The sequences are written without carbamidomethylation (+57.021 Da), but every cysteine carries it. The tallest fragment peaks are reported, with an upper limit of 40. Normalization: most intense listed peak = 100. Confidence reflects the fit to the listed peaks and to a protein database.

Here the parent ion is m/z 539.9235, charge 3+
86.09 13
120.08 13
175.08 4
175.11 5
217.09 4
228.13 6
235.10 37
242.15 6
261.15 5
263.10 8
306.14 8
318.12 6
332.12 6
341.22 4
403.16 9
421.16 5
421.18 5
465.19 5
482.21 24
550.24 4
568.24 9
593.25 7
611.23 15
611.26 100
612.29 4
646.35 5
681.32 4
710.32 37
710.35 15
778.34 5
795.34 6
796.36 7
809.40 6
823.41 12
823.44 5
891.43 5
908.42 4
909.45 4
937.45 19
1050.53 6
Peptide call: DFSAFINLVEFCR, 99%
Mods: only the fixed ones
Calculated mass: 1616.7657 Da
Mass error: -10.5 ppm
Explained intensity: 72%
Cleavages seen: 8 of 12
Source protein: DNA-dependent protein kinase catalytic subunit (PRKDC, P78527)
Protein positions: 619-631
Stretches of unproven order: D1-F2, S3-F5, F11-C12
Matched peaks: 86.09 = immonium L/I, 175.11 = y1+, 235.10 = a2+, 263.10 = b2+, 306.14 = y4++, 318.12 = y2-NH3+, 332.12 = b3-H2O+, 403.16 = b4-H2O+, 465.19 = y3-NH3+, 482.21 = y3+, 568.24 = b5+, 593.25 = y4-H2O+, 611.26 = y4+, 681.32 = b6+, 710.32 = y5+, 778.34 = b7-NH3+, 823.41 = y6+, 891.43 = b8-NH3+, 937.45 = y7+, 1050.53 = y8+

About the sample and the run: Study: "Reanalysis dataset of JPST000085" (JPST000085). Sample species: Homo sapiens. Recorded for this sample: strain: 585A1 induced pluripotent stem cell line; material: cells. enzyme=trypsin. The instrument in this experiment was TripleTOF 5600.